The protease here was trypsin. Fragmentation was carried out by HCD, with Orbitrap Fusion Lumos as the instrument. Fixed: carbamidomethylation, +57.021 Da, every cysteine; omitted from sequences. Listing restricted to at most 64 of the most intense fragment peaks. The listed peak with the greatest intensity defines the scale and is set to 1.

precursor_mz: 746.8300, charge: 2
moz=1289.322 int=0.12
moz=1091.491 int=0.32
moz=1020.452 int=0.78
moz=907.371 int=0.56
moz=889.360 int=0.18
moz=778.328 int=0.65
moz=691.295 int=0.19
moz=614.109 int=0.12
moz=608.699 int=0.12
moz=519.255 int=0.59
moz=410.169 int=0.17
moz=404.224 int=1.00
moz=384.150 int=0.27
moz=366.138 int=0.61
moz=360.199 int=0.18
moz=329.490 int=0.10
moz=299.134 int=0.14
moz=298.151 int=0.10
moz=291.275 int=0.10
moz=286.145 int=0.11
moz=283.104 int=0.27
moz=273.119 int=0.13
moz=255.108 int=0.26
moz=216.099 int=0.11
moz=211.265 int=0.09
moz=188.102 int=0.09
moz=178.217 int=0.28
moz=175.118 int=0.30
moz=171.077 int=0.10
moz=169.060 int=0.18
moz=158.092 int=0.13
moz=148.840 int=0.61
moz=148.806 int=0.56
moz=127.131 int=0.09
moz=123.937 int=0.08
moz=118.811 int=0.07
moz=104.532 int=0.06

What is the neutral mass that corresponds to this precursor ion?
The m/z less the proton mass (1.00728), all multiplied by 2, is 1491.645 Da.

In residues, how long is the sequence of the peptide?
15 amino acid residues.

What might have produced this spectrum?
EGNTALESGDDTGAR [99%]

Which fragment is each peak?
y1-NH3 at 158.092 | b2-H2O at 169.060 | y1 at 175.118 | int. NT-CO at 188.102 | int. NT at 216.099 | a3 at 273.119 | b3-H2O at 283.104 | b4-H2O at 384.150 | y4 at 404.224 | y5 at 519.255 | y7 at 691.295 | y8 at 778.328 | y9-H2O at 889.360 | y9 at 907.371 | y10 at 1020.452 | y11 at 1091.491